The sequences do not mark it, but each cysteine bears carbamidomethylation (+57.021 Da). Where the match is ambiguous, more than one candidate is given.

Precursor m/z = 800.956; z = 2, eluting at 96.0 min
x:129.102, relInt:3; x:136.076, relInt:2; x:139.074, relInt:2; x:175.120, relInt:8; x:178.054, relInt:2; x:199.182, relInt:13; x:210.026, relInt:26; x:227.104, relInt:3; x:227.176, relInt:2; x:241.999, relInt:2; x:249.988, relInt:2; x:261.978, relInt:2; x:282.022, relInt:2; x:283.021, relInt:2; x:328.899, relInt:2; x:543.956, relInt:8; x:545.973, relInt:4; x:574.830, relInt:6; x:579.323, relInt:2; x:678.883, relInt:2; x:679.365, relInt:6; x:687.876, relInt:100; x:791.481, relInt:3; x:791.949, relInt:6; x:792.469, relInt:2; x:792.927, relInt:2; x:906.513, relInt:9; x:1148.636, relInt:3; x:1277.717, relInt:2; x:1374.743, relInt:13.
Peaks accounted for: 175.120 is y1; 579.323 is y4; 791.481 is y6; 906.513 is y7; 574.830 is y9++; 1374.743 is y11; 687.876 is y11++; 227.176 is b2; 679.365 is y11-NH3++; 199.182 is a2; 791.949 is p-H2O++; 227.104 is internal PE
Call: LIPENKDLVEKFR - 99%
Modified residues: none | Monoisotopic mass: 1599.8984 Da | Matched intensity: 71% | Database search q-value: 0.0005 | Order not shown by the fragments: P3-E4, N5-K6, L8-V9, E10-F12

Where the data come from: Digestion protease: trypsin. Data were collected on Q Exactive.